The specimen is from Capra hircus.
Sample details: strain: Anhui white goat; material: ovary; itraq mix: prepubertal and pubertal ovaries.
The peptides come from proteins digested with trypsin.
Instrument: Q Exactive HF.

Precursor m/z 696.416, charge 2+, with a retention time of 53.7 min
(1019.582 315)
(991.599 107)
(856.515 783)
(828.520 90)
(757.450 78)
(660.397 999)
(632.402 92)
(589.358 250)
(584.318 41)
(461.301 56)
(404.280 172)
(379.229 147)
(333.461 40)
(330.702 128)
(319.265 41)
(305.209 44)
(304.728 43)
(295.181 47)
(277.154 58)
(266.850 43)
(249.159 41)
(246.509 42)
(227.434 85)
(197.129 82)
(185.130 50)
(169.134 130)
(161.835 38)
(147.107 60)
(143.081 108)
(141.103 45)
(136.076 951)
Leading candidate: [iTRAQ8plex]-VGAGAPVYLAAV (near certain, 99%)
Modified residues: an iTRAQ 8-plex tag on the N-terminus; Molecular formula: C58[13C]7H106N15[15N]O17; Monoisotopic mass: 1390.8127 Da; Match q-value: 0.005; Observed mass: 1390.817 Da; Stretches of unproven order: A3-G4, L9-V12
Annotated peaks: immonium Y 136.076 | internal AA 143.081 | internal PV-CO 169.134 | internal PV 197.129 | internal YL-CO 249.159 | internal YL 277.154 | b1+ 404.280 | b2+ 461.301 | b4+ 589.358 | a5+ 632.402 | b5+ 660.397 | b6+ 757.450 | a7+ 828.520 | b7+ 856.515 | b8+ 1019.582